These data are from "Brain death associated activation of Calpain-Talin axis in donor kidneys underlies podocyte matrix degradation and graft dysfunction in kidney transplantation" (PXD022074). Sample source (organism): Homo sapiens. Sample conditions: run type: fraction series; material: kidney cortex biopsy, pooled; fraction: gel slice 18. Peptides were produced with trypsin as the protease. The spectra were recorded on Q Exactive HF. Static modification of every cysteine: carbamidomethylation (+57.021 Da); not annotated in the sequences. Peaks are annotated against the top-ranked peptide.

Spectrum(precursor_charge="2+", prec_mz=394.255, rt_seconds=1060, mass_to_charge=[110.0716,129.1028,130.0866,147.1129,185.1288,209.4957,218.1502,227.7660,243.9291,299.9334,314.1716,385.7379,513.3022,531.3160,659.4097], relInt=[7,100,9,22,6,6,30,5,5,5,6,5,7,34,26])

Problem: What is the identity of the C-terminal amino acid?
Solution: The residue is lysine (K).

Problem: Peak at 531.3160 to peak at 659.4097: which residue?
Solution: For a gap of 128.0937, the match is lysine (K), with residue mass 128.0950.

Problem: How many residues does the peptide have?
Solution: Length: 7 residues.

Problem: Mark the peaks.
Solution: y1-H2O = 129.1028, y1-NH3 = 130.0866, y1 = 147.1129, int LA = 185.1288, y2 = 218.1502, int LAE = 314.1716, prec-NH3^2+ = 385.7379, y5-H2O = 513.3022, y5 = 531.3160, y6 = 659.4097

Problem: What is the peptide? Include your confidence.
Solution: KKLAEAK (99%)

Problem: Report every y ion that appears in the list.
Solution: y1, y2, y5 and y6.

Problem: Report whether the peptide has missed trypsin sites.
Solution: Cleavage was missed after K1 and K2, for a total of 2.